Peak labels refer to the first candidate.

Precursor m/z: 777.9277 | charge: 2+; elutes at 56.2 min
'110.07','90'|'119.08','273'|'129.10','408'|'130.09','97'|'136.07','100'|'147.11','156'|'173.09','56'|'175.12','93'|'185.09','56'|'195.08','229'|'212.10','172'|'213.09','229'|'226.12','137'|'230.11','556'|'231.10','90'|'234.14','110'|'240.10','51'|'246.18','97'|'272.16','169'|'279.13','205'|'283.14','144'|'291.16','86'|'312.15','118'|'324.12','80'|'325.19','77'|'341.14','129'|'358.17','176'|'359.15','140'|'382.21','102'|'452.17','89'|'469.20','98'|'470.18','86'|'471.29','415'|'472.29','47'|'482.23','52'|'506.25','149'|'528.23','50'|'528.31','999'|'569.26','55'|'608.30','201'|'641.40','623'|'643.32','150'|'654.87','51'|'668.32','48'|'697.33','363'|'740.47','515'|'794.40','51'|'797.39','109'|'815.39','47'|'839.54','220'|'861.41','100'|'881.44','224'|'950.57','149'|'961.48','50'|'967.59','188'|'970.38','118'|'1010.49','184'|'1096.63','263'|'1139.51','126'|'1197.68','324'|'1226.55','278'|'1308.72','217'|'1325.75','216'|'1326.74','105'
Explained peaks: 147.11 y(1) +K; 246.18 y(2) +V; 471.29 y(4) +PQ; 528.31 y(5) +G; 641.40 y(6) +L; 740.47 y(7) +V; 839.54 y(8) +V; 967.59 y(9) +Q; 1096.63 y(10) +E; 1197.68 y(11) +T; 230.11 b(2) +TQ; 358.17 b(3) +Q; 815.39 b(7); 129.10 y(1)-H2O; 130.09 y(1)-NH3; 950.57 y(9)-NH3; 1308.72 y(12)-NH3; 212.10 b(2)-H2O; 213.09 b(2)-NH3; 341.14 b(3)-NH3; 226.12 internal PQ; 231.10 internal TE; 283.14 internal GPQ; 325.19 internal PQV; 359.15 internal QTE; 382.21 internal GPQV
Proposed peptide: TQQTEQVVLGPQVK, very high
Calculated mass: 1553.8413 Da; Neutral mass: 1553.841 Da

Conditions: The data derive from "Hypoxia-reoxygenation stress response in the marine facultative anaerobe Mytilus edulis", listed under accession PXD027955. The sample was sourced from Mytilus edulis. Recorded for this sample: material: digestive gland mitochondria; extract: phosphoprotein enrichment; treatment: hypoxia-reoxygenation (10 min anoxia, 15 min reoxygenation). The digest was prepared with trypsin. Instrument used: Q Exactive.